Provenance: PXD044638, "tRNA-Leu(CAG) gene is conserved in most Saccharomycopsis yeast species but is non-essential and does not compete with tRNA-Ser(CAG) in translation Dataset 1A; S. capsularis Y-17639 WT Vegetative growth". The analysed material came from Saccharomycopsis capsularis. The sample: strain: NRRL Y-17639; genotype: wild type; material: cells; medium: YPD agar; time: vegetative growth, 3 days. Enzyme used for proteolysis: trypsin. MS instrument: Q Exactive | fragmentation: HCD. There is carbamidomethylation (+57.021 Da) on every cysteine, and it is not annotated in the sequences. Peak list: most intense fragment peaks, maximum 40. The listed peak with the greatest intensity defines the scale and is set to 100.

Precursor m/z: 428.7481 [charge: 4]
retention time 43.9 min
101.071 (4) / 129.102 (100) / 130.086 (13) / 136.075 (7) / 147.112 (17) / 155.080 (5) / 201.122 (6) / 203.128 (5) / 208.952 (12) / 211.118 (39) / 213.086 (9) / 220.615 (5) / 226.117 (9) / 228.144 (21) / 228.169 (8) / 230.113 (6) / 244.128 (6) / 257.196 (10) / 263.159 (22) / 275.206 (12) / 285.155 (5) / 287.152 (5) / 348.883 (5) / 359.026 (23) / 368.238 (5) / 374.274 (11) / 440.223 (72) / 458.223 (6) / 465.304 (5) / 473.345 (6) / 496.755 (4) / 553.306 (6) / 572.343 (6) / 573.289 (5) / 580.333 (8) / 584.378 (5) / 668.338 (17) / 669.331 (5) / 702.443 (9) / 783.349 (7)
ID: ARPDIDDKVTQVVKK (near certain)
Modified residues: none | Chemical formula: C74H130N22O24 | Monoisotopic mass: 1710.9628 Da | Intensity explained: 77% | Protein match: ATP synthase subunit d, mitochondrial (DASC09_022570, A0AAV5QJF3) | Protein positions: 141-155 | Observed mass: 1710.963 Da | Residues the ladder does not order: A1-R2, P3-D4, K8-V9, T10-Q11
Fragment annotation: {"147.11": "y1 +K", "275.21": "y2 +K", "374.27": "y3 +V", "473.35": "y4 +V", "702.44": "y6 +TQ", "465.30": "y8++ +KV", "348.88": "y9+++ +D", "580.33": "y10++ +D", "228.14": "b2 +AR", "440.22": "b4 +PD", "220.62": "b4++", "553.31": "b5 +I", "668.34": "b6 +D", "129.10": "y1-H2O", "130.09": "y1-NH3", "257.20": "y2-H2O", "584.38": "y5-NH3", "211.12": "b2-NH3", "496.76": "b9-H2O++", "201.12": "VT internal", "213.09": "PD internal", "228.17": "KV internal", "230.11": "TQ internal", "244.13": "DK internal", "458.22": "DDKV internal", "101.07": "immonium Q"}